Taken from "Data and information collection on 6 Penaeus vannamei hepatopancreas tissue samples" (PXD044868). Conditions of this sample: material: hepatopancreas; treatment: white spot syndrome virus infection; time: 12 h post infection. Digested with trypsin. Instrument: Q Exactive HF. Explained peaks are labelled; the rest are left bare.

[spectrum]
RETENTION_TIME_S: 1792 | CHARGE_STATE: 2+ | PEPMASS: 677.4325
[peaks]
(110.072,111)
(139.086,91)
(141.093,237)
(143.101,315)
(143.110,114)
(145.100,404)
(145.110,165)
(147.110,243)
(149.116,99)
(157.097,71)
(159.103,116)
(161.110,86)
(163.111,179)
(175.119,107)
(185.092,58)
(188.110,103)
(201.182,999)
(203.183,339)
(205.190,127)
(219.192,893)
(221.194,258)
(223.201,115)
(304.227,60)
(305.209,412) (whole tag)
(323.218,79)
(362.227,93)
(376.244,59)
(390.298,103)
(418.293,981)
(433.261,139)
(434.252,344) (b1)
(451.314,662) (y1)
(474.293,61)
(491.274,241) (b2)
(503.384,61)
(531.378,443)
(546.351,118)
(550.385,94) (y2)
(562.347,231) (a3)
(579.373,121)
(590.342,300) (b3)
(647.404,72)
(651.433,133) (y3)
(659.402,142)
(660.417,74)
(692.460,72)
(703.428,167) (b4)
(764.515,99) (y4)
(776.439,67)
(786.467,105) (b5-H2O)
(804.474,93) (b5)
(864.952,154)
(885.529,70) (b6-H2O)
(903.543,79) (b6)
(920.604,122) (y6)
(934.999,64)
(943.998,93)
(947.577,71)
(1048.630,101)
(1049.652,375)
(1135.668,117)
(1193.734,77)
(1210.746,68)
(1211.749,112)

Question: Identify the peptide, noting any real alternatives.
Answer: [+304.2054]-EGVITVK[+304.2054]
How sure: 99%
Other candidates: -

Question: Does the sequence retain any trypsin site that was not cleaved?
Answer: No.

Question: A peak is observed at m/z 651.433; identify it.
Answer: m/z 651.433: y3, the last 3 residues (TVK), charge 1+.

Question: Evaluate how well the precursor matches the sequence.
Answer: The theoretical m/z is 677.4317, which gives an error of +1.2 ppm.